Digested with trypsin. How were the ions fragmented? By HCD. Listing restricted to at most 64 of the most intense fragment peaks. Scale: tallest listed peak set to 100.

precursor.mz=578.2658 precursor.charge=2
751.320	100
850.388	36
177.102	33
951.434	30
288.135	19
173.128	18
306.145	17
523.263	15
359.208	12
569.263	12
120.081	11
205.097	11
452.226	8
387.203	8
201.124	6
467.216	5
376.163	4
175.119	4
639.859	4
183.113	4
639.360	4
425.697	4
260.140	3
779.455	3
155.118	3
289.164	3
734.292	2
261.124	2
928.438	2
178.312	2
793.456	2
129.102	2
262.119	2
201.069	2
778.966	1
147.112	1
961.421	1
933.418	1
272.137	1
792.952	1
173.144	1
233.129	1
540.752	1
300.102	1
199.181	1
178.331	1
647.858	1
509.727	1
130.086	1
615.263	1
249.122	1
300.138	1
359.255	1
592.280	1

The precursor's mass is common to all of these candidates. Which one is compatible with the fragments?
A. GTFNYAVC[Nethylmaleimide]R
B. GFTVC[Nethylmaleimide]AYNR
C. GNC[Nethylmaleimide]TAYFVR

(B)

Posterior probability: 99%
Identified fragments: imm(F) at 120.081; int TV-CO at 173.128; y1 at 175.119; a2 at 177.102; int TV-H2O at 183.113; int TV at 201.124; b2 at 205.097; int FT at 249.122; y2-NH3 at 272.137; b3-H2O at 288.135; y2 at 289.164; int C[Nethylmaleimide]A at 300.102; b3 at 306.145; y5²⁺ at 376.163; b4-H2O at 387.203; y6²⁺ at 425.697; y3 at 452.226; y7-H2O²⁺ at 467.216; y4 at 523.263; y8-H2O²⁺ at 540.752; precursor-H2O²⁺ at 569.263; b5-H2O at 615.263; y5-NH3 at 734.292; y5 at 751.320; y6 at 850.388; y7-H2O at 933.418; y7 at 951.434